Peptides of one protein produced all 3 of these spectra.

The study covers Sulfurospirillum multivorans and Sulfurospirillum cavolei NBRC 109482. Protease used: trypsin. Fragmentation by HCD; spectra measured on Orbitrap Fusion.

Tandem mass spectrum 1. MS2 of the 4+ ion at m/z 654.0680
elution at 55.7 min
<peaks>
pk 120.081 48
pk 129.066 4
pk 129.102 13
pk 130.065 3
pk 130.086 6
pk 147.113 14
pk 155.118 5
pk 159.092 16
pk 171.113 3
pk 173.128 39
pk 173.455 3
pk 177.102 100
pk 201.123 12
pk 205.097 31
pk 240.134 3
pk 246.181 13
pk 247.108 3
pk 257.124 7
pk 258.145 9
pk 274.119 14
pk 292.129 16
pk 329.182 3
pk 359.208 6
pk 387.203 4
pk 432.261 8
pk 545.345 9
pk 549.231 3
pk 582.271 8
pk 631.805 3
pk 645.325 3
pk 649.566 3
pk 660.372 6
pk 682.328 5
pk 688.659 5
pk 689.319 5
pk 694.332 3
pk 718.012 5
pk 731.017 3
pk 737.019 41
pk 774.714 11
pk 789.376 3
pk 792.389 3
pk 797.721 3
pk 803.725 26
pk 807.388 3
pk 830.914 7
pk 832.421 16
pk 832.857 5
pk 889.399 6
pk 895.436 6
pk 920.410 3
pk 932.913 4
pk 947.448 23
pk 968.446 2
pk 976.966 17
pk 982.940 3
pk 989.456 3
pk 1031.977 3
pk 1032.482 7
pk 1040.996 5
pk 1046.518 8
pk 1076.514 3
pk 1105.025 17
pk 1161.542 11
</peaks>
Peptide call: GFSLGAQYEKQDKDVDGDDLWVK
Reliability: 99%
Identified fragments:
<peaks>
pk 120.081 48 imm. F
pk 129.066 4 internal GA
pk 129.102 13 y1-H2O
pk 130.065 3 n/a
pk 130.086 6 y1-NH3
pk 147.113 14 y1
pk 155.118 5 n/a
pk 159.092 16 imm. W
pk 171.113 3 internal LG
pk 173.128 39 internal SL-CO
pk 173.455 3 n/a
pk 177.102 100 a2
pk 201.123 12 internal SL
pk 205.097 31 b2
pk 240.134 3 internal EK-H2O
pk 246.181 13 y2
pk 247.108 3 n/a
pk 257.124 7 internal GAQ
pk 258.145 9 internal EK
pk 274.119 14 b3-H2O
pk 292.129 16 b3
pk 329.182 3 internal SLGA
pk 359.208 6 n/a
pk 387.203 4 b4-H2O
pk 432.261 8 y3
pk 545.345 9 y4
pk 549.231 3 n/a
pk 582.271 8 n/a
pk 631.805 3 n/a
pk 645.325 3 y11++
pk 649.566 3 parent-H2O++++
pk 660.372 6 y5
pk 682.328 5 n/a
pk 688.659 5 n/a
pk 689.319 5 n/a
pk 694.332 3 y17+++
pk 718.012 5 y18+++
pk 731.017 3 n/a
pk 737.019 41 y19+++
pk 774.714 11 y20+++
pk 789.376 3 n/a
pk 792.389 3 n/a
pk 797.721 3 n/a
pk 803.725 26 y21+++
pk 807.388 3 n/a
pk 830.914 7 y14++
pk 832.421 16 y7
pk 832.857 5 n/a
pk 889.399 6 n/a
pk 895.436 6 y15++
pk 920.410 3 n/a
pk 932.913 4 n/a
pk 947.448 23 y8
pk 968.446 2 b18-H2O++
pk 976.966 17 y16++
pk 982.940 3 n/a
pk 989.456 3 n/a
pk 1031.977 3 n/a
pk 1032.482 7 y17-NH3++
pk 1040.996 5 y17++
pk 1046.518 8 y9
pk 1076.514 3 y18++
pk 1105.025 17 y19++
pk 1161.542 11 y10
</peaks>

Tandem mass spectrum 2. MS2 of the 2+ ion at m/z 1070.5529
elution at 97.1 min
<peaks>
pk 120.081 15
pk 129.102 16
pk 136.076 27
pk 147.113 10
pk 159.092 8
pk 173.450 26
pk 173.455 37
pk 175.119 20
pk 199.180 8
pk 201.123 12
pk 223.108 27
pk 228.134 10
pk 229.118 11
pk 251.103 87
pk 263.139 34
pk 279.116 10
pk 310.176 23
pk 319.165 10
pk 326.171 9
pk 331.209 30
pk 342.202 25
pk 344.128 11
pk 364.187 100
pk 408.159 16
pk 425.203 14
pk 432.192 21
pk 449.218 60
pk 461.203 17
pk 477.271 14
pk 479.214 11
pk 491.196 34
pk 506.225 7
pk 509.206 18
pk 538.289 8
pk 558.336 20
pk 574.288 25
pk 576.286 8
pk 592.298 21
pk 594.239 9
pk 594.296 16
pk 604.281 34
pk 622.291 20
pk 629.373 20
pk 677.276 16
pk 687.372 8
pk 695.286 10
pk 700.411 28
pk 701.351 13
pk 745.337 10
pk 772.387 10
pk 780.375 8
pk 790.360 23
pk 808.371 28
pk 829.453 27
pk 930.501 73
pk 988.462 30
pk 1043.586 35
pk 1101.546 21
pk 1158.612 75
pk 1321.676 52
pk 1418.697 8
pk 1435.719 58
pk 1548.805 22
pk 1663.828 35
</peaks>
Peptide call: SYLIDLNYDITEAANIGVR
Reliability: 99%
Identified fragments:
<peaks>
pk 120.081 15 n/a
pk 129.102 16 n/a
pk 136.076 27 imm. Y
pk 147.113 10 n/a
pk 159.092 8 n/a
pk 173.450 26 n/a
pk 173.455 37 n/a
pk 175.119 20 y1
pk 199.180 8 n/a
pk 201.123 12 internal ID-CO
pk 223.108 27 a2
pk 228.134 10 internal LN
pk 229.118 11 internal ID
pk 251.103 87 b2
pk 263.139 34 n/a
pk 279.116 10 n/a
pk 310.176 23 n/a
pk 319.165 10 n/a
pk 326.171 9 n/a
pk 331.209 30 y3
pk 342.202 25 internal LID
pk 344.128 11 n/a
pk 364.187 100 b3
pk 408.159 16 n/a
pk 425.203 14 n/a
pk 432.192 21 n/a
pk 449.218 60 n/a
pk 461.203 17 n/a
pk 477.271 14 b4
pk 479.214 11 n/a
pk 491.196 34 n/a
pk 506.225 7 internal DLNY
pk 509.206 18 n/a
pk 538.289 8 n/a
pk 558.336 20 y5
pk 574.288 25 b5-H2O
pk 576.286 8 n/a
pk 592.298 21 b5
pk 594.239 9 n/a
pk 594.296 16 n/a
pk 604.281 34 n/a
pk 622.291 20 n/a
pk 629.373 20 y6
pk 677.276 16 n/a
pk 687.372 8 b6-H2O
pk 695.286 10 n/a
pk 700.411 28 y7
pk 701.351 13 n/a
pk 745.337 10 n/a
pk 772.387 10 n/a
pk 780.375 8 n/a
pk 790.360 23 n/a
pk 808.371 28 n/a
pk 829.453 27 y8
pk 930.501 73 y9
pk 988.462 30 n/a
pk 1043.586 35 y10
pk 1101.546 21 n/a
pk 1158.612 75 y11
pk 1321.676 52 y12
pk 1418.697 8 y13-NH3
pk 1435.719 58 y13
pk 1548.805 22 y14
pk 1663.828 35 y15
</peaks>

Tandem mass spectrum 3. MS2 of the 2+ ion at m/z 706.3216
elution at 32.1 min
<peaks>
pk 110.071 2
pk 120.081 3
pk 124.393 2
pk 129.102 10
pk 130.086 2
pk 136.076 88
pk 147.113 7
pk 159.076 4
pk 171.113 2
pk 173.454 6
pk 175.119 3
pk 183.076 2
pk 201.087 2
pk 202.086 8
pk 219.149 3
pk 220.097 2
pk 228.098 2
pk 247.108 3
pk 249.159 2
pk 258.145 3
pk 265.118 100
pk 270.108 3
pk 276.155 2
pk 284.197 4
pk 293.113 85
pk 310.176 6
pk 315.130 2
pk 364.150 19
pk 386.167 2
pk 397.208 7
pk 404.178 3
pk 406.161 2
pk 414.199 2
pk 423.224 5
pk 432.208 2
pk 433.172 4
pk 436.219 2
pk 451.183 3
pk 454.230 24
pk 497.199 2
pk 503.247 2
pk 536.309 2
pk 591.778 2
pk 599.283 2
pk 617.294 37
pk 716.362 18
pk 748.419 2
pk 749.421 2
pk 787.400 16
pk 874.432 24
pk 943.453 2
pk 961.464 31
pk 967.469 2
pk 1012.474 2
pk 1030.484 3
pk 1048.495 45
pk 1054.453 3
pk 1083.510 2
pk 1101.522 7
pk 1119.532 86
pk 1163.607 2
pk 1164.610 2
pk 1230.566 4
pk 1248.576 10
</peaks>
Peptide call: YEASSSAVYGSYK
Reliability: 99%
Identified fragments:
<peaks>
pk 110.071 2 n/a
pk 120.081 3 n/a
pk 124.393 2 n/a
pk 129.102 10 y1-H2O
pk 130.086 2 y1-NH3
pk 136.076 88 imm. Y
pk 147.113 7 y1
pk 159.076 4 internal AS
pk 171.113 2 internal AV
pk 173.454 6 n/a
pk 175.119 3 n/a
pk 183.076 2 internal EA-H2O
pk 201.087 2 internal EA
pk 202.086 8 n/a
pk 219.149 3 n/a
pk 220.097 2 n/a
pk 228.098 2 n/a
pk 247.108 3 n/a
pk 249.159 2 n/a
pk 258.145 3 internal SAV
pk 265.118 100 a2
pk 270.108 3 n/a
pk 276.155 2 n/a
pk 284.197 4 n/a
pk 293.113 85 b2
pk 310.176 6 y2
pk 315.130 2 n/a
pk 364.150 19 b3
pk 386.167 2 n/a
pk 397.208 7 y3
pk 404.178 3 n/a
pk 406.161 2 n/a
pk 414.199 2 n/a
pk 423.224 5 n/a
pk 432.208 2 n/a
pk 433.172 4 b4-H2O
pk 436.219 2 y4-H2O
pk 451.183 3 b4
pk 454.230 24 y4
pk 497.199 2 n/a
pk 503.247 2 n/a
pk 536.309 2 n/a
pk 591.778 2 n/a
pk 599.283 2 y5-H2O
pk 617.294 37 y5
pk 716.362 18 y6
pk 748.419 2 n/a
pk 749.421 2 n/a
pk 787.400 16 y7
pk 874.432 24 y8
pk 943.453 2 y9-H2O
pk 961.464 31 y9
pk 967.469 2 n/a
pk 1012.474 2 n/a
pk 1030.484 3 y10-H2O
pk 1048.495 45 y10
pk 1054.453 3 n/a
pk 1083.510 2 n/a
pk 1101.522 7 y11-H2O
pk 1119.532 86 y11
pk 1163.607 2 n/a
pk 1164.610 2 n/a
pk 1230.566 4 y12-H2O
pk 1248.576 10 y12
</peaks>

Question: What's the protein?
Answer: Outer membrane porin (SMUL_0636, A0AA86AJX8, Sulfurospirillum multivorans).

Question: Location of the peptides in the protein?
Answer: SYLIDLNYDITEAANIGVR (342-360), YEASSSAVYGSYK (382-394), GFSLGAQYEKQDKDVDGDDLWVK (401-423).

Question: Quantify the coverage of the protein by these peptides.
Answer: The peptides include 55 of the 428 residues of the protein (13%).